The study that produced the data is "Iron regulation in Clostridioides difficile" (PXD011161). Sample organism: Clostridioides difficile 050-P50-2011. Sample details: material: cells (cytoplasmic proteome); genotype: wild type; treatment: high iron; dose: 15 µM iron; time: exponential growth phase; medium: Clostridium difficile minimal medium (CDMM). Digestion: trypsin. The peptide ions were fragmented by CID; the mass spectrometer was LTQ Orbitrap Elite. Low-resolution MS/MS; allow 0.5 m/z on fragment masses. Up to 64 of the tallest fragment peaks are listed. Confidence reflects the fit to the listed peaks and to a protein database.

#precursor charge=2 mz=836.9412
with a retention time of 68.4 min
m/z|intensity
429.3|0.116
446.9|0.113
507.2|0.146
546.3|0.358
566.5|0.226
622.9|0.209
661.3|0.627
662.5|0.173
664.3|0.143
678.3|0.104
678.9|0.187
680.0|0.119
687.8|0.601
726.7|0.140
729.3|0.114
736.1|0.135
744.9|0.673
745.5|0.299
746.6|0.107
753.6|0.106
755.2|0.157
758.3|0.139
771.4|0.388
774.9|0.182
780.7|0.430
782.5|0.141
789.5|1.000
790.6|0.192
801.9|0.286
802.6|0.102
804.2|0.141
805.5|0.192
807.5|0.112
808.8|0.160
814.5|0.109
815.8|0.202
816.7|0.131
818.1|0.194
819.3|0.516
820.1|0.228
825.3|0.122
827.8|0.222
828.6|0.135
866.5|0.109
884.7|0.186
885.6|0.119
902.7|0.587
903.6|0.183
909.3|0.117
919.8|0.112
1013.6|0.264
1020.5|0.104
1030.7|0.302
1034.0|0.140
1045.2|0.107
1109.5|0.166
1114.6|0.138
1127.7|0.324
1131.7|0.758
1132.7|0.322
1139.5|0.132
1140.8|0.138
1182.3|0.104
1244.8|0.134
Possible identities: {"IADELTQLKDEIER": "99%"}
Modified residues: none | Theoretical neutral mass: 1671.8679 Da | Share of listed intensity explained: 55% | Backbone bonds with an ion: 10 of 13 | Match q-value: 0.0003 | Organism: Clostridioides difficile
Peak labels: 429.3 b4, 546.3 y4, 566.5 y9++, 622.9 y10++, 661.3 y5, 662.5 y5 13C, 687.8 y11++, 744.9 y12++, 771.4 b7, 780.7 y13++, 789.5 y6, 790.6 y6 13C, 866.5 b8-H2O, 884.7 b8, 902.7 y7, 903.6 y7 13C, 1013.6 y8-NH3, 1030.7 y8, 1127.7 b10, 1131.7 y9, 1132.7 y9 13C, 1244.8 y10